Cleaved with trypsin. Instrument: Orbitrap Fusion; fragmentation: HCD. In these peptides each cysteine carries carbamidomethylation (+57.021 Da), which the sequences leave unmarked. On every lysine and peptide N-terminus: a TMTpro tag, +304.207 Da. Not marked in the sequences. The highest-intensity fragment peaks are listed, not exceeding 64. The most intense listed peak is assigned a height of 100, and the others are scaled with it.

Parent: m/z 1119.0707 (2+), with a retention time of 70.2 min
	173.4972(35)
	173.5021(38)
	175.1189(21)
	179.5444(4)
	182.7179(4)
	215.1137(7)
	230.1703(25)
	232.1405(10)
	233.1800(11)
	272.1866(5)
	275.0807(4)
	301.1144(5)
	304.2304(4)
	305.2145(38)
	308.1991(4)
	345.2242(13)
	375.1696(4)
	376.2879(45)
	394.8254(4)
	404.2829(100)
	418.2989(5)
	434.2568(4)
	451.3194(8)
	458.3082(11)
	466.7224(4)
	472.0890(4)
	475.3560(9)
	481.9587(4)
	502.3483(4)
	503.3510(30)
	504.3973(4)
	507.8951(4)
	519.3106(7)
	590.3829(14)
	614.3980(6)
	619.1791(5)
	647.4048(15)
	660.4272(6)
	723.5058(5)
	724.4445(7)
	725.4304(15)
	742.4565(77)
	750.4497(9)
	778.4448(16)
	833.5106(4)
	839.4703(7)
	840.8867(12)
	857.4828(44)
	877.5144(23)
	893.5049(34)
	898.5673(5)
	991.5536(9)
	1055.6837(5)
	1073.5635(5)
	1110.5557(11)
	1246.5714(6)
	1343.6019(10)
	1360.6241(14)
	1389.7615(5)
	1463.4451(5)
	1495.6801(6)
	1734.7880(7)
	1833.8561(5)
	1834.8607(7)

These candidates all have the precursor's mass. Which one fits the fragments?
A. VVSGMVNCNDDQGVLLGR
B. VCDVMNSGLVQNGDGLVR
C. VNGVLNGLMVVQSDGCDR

A, which is VVSGMVNCNDDQGVLLGR.

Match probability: 99%
Matched peaks: y1 = 175.12; y2-NH3 = 215.11; y2 = 232.14; int. NC = 275.08; int. DQG = 301.11; intact tag = 305.21; y3 = 345.22; int. VSGM = 375.17; a1 = 376.29; b1 = 404.28; y4 = 458.31; a2 = 475.36; b2 = 503.35; b3 = 590.38; y6 = 614.40; b4 = 647.40; y7-NH3 = 725.43; y7 = 742.46; a5 = 750.45; b5 = 778.44; y8-H2O = 839.47; y8 = 857.48; b6 = 877.51; b7 = 991.55; precursor-NH3++ = 1110.56; y12-NH3 = 1343.60; y12 = 1360.62; b11 = 1495.68; y16 = 1734.79; y17 = 1833.86; y17 13C = 1834.86